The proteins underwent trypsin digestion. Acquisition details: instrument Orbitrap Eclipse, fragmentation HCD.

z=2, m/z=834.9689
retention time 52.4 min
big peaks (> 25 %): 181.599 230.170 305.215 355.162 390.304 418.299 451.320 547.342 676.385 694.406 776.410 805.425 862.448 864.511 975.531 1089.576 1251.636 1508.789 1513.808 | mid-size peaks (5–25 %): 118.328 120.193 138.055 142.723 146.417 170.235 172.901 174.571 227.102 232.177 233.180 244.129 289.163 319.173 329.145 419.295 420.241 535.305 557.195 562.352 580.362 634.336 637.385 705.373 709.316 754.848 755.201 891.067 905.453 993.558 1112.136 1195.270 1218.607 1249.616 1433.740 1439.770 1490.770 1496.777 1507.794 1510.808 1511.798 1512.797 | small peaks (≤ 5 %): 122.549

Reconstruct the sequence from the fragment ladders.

The precursor ion at m/z 834.9689 carries charge 2+, so its neutral mass is 1667.923 Da.

y ladder as read from the C-terminus, with water plus a proton (19.018) as the base:
y1 451.320: +432.302 = K(+304.21)
y2 580.362: +129.042 = E
y3 694.406: +114.044 = N
y5 864.511: +170.105 = a gap (could be A + V, or G + L/I, in either order)
y6 993.558: +129.047 = E
y8 1251.636: +258.078 = possibly E + E
Step from the final y ion to the whole peptide (MH+): 417.29 = L/I with the terminal +304.21

Series: b; read from: N-terminus; start: a proton (1.007):
b1 418.299: +417.292 = L/I with the terminal +304.21
b2 547.342: +129.043 = E
b3 676.385: +129.043 = E
b4 805.425: +129.040 = E
b5 862.448: +57.023 = G
b6 975.531: +113.083 = L/I
b7 1089.576: +114.045 = N
b8 1218.607: +129.031 = E
Step from the final b ion to the whole peptide (MH+ - H2O): 432.31 = K(+304.21)

Match: [+304.2071]-IEEEGLNEK[+304.2071], calculated mass 1667.923 Da. Caveat: nothing in these steps tells L from I.

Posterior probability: 0.99
Peak labels: y1 at 451.32, intact tag at 305.22, b1 at 418.30, y3 at 694.41, a1 at 390.30, b3 at 676.39, y5 at 864.51, b7 at 1089.58, y8 at 1251.64, b2 at 547.34, b4 at 805.43, b5 at 862.45, b6 at 975.53, y6 at 993.56, b8 at 1218.61, y2 at 580.36, y2-18 at 562.35, b1+i at 419.30